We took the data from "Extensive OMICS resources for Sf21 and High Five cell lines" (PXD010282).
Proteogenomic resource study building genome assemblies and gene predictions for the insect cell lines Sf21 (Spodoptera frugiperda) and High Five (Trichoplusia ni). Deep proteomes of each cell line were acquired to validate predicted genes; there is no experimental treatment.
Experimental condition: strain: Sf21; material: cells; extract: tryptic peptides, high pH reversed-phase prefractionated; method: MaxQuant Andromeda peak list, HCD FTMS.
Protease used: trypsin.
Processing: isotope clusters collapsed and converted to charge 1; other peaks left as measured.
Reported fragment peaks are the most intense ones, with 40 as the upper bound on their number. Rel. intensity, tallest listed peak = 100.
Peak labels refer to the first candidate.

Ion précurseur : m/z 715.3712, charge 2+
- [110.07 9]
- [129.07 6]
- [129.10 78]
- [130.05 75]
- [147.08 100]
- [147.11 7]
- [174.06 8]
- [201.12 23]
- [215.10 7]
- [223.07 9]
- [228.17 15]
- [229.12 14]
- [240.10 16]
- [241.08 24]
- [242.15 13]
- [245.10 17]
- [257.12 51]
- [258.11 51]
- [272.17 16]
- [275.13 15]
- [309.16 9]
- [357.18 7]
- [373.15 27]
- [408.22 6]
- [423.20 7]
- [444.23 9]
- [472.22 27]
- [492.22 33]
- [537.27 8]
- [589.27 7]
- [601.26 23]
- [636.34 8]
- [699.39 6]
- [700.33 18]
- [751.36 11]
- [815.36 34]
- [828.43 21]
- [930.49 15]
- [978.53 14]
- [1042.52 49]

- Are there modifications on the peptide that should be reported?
  Yes, the peptide carries oxidation on M4.

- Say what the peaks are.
  y1 +Q at 147.08 | y2 +Q at 275.13 | b2 +VK at 228.17 | b6 at 699.39 | b7 +E at 828.43 | b9 +VD at 1042.52 | y1-H2O at 129.07 | y1-NH3 at 130.05 | y2-H2O at 257.12 | y2-NH3 at 258.11 | b9-CH4SO at 978.53 | int. QVE at 357.18 | int. PM(ox)Q at 373.15 | int. PM(ox)QV at 472.22 | int. PM(ox)QVE at 601.26 | int. PM(ox)QVEV at 700.33

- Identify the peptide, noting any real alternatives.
  VKPM(ox)QVEVDLQQ
Assignment confidence: very strong

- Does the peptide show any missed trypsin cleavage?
  It has none.

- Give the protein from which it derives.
  Uncharacterized oxidoreductase YjmC (LOC118266443, A0A9R0D0G8, Spodoptera frugiperda), residues 350 to 361.